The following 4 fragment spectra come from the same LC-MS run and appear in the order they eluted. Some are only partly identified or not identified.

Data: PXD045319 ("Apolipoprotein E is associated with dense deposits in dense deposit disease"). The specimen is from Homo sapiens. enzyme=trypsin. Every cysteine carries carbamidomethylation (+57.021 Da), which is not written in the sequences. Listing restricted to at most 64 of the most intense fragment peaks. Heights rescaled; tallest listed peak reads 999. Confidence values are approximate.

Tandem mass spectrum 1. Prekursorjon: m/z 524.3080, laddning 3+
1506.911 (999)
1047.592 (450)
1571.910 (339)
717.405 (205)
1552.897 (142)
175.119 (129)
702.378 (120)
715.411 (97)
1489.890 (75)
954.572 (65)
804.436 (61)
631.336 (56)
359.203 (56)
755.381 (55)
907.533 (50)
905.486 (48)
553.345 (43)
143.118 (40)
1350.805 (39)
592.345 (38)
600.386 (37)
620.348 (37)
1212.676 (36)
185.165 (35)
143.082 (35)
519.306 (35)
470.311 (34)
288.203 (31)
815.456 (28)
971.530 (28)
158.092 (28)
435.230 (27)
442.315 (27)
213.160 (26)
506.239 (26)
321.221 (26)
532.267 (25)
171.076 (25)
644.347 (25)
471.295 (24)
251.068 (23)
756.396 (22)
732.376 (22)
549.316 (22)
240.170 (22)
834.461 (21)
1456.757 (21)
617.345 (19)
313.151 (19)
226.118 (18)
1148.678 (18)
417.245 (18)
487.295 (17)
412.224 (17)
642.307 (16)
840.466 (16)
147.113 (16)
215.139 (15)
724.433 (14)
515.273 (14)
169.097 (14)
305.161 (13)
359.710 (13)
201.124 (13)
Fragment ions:
175.119 → y1 +R
487.295 → y4 +QLA
600.386 → y5 +I
715.411 → y6 +D
954.572 → y8 +PK(me)
470.311 → b4
617.345 → b5 +M(ox)
971.530 → b8 +PK(me)D
1212.676 → b10 +IQ
158.092 → y1-NH3
1350.805 → y12-CH4SO
553.345 → b5-CH4SO
907.533 → b8-CH4SO
1148.678 → b10-CH4SO
442.315 → a4
Plausible peptides:
- RVTIM(ox)PK(me)DIQLAR, probability 40%
- another sequence or form, probability 60%

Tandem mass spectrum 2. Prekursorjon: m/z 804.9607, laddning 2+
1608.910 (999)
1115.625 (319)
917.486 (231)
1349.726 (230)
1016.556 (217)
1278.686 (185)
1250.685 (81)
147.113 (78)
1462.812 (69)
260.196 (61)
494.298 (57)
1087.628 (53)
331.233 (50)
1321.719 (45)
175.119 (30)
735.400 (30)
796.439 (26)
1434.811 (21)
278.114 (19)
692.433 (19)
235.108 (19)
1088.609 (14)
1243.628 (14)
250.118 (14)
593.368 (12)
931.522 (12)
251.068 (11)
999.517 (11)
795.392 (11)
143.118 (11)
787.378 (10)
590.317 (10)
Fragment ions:
147.113 → y1 +K
260.196 → y2 +L
331.233 → y3 +A
494.298 → y4 +Y
593.368 → y5 +V
692.433 → y6 +V
917.486 → b8
1016.556 → b9 +V
1115.625 → b10 +V
1278.686 → b11 +Y
1349.726 → b12 +A
1462.812 → b13 +L
1434.811 → y13-H2O
1087.628 → a10
1250.685 → a11
796.439 → prec-NH3++
1608.910 → prec
235.108 → int YA
Plausible peptides:
- RK(me)TVTAMDVVYALK, probability 30%
- another sequence or form, probability 70%

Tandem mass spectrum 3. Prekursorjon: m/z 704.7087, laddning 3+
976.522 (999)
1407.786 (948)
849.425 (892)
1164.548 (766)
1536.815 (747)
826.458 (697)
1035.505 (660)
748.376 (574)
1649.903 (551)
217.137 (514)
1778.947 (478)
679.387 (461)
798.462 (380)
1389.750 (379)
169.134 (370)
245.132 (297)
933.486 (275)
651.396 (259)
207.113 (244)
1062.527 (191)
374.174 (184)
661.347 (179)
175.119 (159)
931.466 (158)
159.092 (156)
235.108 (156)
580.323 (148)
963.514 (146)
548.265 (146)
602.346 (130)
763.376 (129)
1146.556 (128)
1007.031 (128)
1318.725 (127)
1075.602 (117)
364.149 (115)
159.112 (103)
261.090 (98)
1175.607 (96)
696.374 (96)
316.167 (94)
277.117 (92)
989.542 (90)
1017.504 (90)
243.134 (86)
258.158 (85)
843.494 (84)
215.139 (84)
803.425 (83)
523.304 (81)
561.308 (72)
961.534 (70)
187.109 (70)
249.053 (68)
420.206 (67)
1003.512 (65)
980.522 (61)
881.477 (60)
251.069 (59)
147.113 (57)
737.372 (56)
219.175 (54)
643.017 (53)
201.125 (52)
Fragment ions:
175.119 → y1 +R
976.522 → y8
1075.602 → y9 +V
602.346 → y10++ +K
1318.725 → y11 +D
1389.750 → y12 +A
1536.815 → y13 +F
1649.903 → y14 +L
1778.947 → y15 +E
963.514 → y16++ +F
1007.031 → y17++ +S
187.109 → b2 +VS
881.477 → y15-NH3++
316.167 → b3-H2O
679.387 → b12-H2O++
159.112 → a2
364.149 → int SFE
Plausible peptides:
- VSFELFADKVPK(me)TAENFR, probability 80%
- another sequence or form, probability 20%

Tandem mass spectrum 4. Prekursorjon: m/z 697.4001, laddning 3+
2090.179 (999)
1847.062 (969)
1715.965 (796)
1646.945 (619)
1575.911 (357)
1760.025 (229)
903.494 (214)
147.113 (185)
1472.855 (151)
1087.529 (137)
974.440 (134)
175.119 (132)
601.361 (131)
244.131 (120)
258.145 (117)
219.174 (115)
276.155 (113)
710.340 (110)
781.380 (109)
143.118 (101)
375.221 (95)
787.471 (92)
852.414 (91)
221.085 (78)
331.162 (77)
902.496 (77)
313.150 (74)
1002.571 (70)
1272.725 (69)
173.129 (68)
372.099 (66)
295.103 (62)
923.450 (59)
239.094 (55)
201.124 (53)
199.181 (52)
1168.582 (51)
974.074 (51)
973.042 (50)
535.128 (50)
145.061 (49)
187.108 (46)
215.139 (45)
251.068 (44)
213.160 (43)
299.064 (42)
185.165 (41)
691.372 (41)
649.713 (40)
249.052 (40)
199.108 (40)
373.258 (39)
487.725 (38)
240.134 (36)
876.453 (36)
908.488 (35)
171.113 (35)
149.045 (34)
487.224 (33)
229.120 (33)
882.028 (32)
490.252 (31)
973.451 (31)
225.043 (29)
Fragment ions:
147.113 → y1 +K
276.155 → y2 +E
375.221 → y3 +V
490.252 → y4 +D
710.340 → y6 +GY
781.380 → y7 +A
852.414 → y8 +A
923.450 → y9 +A
1575.911 → y15
1646.945 → y16 +A
1760.025 → y17 +L
1847.062 → y18 +S
145.061 → b2 +SG
244.131 → b3 +V
331.162 → b4 +S
1715.965 → b18
258.145 → y2-H2O
313.150 → b4-H2O
2090.179 → prec
173.129 → int SL-CO
187.108 → int VS
201.124 → int SL
229.120 → int VE
Plausible peptides:
- SGVSLAALK(me)K(me)ALAAAGYDVEK, probability 65%
- another sequence or form, probability 35%